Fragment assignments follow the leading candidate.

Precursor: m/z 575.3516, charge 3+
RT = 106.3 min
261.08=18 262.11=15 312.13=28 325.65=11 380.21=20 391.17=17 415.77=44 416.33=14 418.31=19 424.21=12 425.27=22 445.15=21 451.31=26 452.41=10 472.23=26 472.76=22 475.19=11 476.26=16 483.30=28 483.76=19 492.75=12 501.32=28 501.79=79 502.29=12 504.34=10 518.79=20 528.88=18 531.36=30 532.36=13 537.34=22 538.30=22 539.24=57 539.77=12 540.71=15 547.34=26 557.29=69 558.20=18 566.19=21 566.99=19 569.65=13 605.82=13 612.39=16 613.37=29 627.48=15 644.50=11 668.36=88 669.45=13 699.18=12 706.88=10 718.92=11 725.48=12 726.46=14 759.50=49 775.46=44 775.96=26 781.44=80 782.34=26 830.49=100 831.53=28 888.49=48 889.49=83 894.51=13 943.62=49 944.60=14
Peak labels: 312.13: y2; 391.17: y6 2+; 418.31: b1; 425.27: y3; 472.23: b6 2+; 483.30: y8 2+; 528.88: b7 2+; 531.36: b2; 532.36: b2 iso1; 539.24: y4; 540.71: y9 2+; 569.65: precursor-H2O 3+; 644.50: b3; 668.36: y5; 669.45: y5 iso1; 706.88: b10 2+; 759.50: b4; 775.46: b11 2+; 781.44: y6; 782.34: y6 iso1; 830.49: b5; 831.53: b5 iso1; 894.51: y7; 943.62: b6; 944.60: b6 iso1
ID: [TMTpro]-LLLDALLENLHR - 99%
Modified residues: a TMTpro tag on the N-terminus
Calculated monoisotopic mass: 1723.0317 Da
Error: +0.7 ppm
Backbone bonds with an ion: 11 of 11
Neutral mass: 1723.033 Da

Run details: Sample source (organism): Streptomyces formicae. The sample: material: whole-cell biomass; medium: SFM agar; time: 5 days growth. The proteins underwent trypsin digestion. Acquisition: CID on Orbitrap Eclipse. The fragment scans are low resolution (about ±0.5 m/z).